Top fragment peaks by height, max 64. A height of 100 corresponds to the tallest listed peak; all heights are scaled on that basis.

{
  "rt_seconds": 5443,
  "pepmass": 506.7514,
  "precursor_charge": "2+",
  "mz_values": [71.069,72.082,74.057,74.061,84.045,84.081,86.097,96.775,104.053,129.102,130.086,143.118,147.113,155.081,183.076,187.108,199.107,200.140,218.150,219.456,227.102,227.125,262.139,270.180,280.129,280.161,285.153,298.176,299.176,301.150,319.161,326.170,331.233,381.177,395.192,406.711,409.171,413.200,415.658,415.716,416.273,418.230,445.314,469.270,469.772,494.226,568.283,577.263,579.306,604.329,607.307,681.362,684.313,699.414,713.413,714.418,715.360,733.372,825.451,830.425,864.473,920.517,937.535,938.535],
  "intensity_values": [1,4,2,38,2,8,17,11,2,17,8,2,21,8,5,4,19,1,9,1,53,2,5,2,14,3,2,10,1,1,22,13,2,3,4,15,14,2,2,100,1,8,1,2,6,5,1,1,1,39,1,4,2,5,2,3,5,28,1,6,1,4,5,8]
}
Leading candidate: (-17.03)-QAPEVSVGDK (confident, 99%)
Mods: cyclisation to pyroglutamate on the N-terminus
Calculated mass: 1011.4873 Da
Precursor mass error: +0.9 ppm
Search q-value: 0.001
Precursor neutral mass: 1011.488 Da
Residues whose order the peaks leave open: Q1-A2, V5-S6
Peaks accounted for: 72.082 is immonium V | 84.045 is a1 | 84.081 is immonium K-NH3 | 129.102 is y1-H2O | 130.086 is y1-NH3 | 147.113 is y1 | 155.081 is a2 | 183.076 is b2 | 187.108 is internal VS | 199.107 is internal PE-CO | 227.102 is internal PE | 262.139 is y2 | 280.129 is b3 | 301.150 is y3-H2O | 319.161 is y3 | 326.170 is internal PEV | 381.177 is a4 | 406.711 is y8-H2O^2 | 409.171 is b4 | 413.200 is internal PEVS | 415.716 is y8^2 | 418.230 is y4 | 577.263 is b6-H2O | 604.329 is y6 | 715.360 is y7-H2O | 733.372 is y7 | 830.425 is y8

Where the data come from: The protease used was trypsin. Instrument: Q Exactive, HCD.